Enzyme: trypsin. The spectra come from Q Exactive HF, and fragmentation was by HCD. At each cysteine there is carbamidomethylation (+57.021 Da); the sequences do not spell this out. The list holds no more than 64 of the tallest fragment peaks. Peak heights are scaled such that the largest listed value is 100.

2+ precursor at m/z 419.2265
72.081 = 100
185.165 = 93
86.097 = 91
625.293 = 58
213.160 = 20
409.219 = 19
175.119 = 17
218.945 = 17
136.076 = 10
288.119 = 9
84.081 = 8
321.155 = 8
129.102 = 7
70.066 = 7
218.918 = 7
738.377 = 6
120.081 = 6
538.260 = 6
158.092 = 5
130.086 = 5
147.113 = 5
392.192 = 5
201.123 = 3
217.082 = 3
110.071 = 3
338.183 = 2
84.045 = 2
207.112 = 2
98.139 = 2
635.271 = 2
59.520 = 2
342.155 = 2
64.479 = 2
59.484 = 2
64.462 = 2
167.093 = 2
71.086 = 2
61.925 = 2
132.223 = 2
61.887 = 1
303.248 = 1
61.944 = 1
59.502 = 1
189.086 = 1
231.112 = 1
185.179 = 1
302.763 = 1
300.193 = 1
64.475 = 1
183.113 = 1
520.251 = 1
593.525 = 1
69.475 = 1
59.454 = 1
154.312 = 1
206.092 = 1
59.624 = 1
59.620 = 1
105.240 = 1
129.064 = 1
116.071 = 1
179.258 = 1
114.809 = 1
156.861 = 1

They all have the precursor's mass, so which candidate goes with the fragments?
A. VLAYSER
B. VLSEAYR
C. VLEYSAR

VLSEAYR (B).

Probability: 0.99
Peak assignments: y(1) 175.119 | y(2) 338.183 | y(3) 409.219 | y(4) 538.260 | y(5) 625.293 | y(6) 738.377 | b(2) 213.160 | b(3) 300.193 | y(1)-NH3 158.092 | y(2)-NH3 321.155 | y(3)-NH3 392.192 | y(4)-H2O 520.251 | a(2) 185.165 | int(LS-H2O) 183.113 | int(SE-CO) 189.086 | int(LS) 201.123 | int(SE) 217.082 | int(SEA) 288.119 | imm V 72.081 | imm E-H2O 84.045 | imm L/I 86.097 | imm Y 136.076